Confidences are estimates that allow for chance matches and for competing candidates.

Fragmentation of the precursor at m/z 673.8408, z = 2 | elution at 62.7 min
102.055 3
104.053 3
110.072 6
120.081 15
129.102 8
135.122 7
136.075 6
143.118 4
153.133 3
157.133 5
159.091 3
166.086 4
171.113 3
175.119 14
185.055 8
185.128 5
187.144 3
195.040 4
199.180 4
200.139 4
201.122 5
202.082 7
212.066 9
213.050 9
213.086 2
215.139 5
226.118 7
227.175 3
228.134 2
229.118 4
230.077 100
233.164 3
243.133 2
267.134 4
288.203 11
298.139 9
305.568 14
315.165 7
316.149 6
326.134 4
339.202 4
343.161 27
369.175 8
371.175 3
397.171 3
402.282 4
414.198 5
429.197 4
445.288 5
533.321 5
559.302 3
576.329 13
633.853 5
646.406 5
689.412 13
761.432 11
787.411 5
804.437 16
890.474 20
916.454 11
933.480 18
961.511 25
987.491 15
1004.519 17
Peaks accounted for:
Imm-E: 102.055
Imm-M: 104.053
internal-LA-CO: 157.133
y1: 175.119
internal-LA: 185.128
internal-NL-CO: 200.139
internal-DI-CO: 201.122
a2: 202.082
b2-H2O: 212.066
b2-NH3: 213.050
internal-NL: 228.134
internal-DI: 229.118
b2: 230.077
y2: 288.203
a3: 315.165
b3-NH3: 326.134
b3: 343.161
b4-NH3: 397.171
b4: 414.198
internal-LAED: 429.197
y3: 445.288
y9++: 559.302
y4: 576.329
y5: 689.412
y6-NH3: 787.411
y6: 804.437
y7-NH3: 916.454
y7: 933.480
y8-NH3: 987.491
y8: 1004.519
Putative peptide: DNLAEDIMR[+0.9840]LR
Estimated confidence: highly likely
Mods: citrullination on R9
Calculated monoisotopic mass: 1345.6660 Da
Precursor mass error: +0.8 ppm
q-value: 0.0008
From protein: Vimentin (Vim, P20152)
Protein positions: 176-186
Species: Mus musculus
Observed mass: 1345.667 Da

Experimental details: This sample is of Mus musculus origin. Male mice were fed a heavy-lysine SILAC diet for 3-week pulses at different ages (weaning to 7 weeks, with or without a 3-week light chase; 12–15 weeks; 42–45 weeks). The study measured new protein incorporation into cartilage, bone, skin and plasma to follow proteome turnover during skeletal growth and ageing. Digested with trypsin. Acquired with HCD fragmentation.